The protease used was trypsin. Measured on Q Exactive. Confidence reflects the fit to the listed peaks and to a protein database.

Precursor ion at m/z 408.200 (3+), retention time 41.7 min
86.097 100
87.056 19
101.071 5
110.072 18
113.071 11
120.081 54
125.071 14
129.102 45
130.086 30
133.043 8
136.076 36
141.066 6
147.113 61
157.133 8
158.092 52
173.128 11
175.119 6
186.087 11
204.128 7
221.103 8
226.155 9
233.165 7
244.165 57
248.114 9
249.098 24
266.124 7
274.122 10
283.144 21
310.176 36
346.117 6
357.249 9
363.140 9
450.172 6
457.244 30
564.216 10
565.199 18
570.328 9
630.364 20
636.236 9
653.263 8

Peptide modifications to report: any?
No.

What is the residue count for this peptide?
Number of residues: 10.

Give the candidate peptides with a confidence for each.
QHNSDALFYK (99%)

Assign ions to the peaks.
L/I immonium: 86.097
y1: 147.113
F immonium: 120.081
y1-18: 129.102
Y immonium: 136.076
y2: 310.176
y3: 457.244
y1-17: 130.086
b2-17: 249.098
N immonium: 87.056
b5-17: 565.199
H immonium: 110.072
b5-18: 564.216
b3-17: 363.140
y4: 570.328
b2-18: 248.114
b6-17: 636.236
b6: 653.263
b2: 266.124
b4-17: 450.172
a1: 101.071

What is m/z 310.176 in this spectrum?
The signal at m/z 310.176 corresponds to y2, namely the last 2 residues (YK), charge 1+.

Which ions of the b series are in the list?
b2 and b6.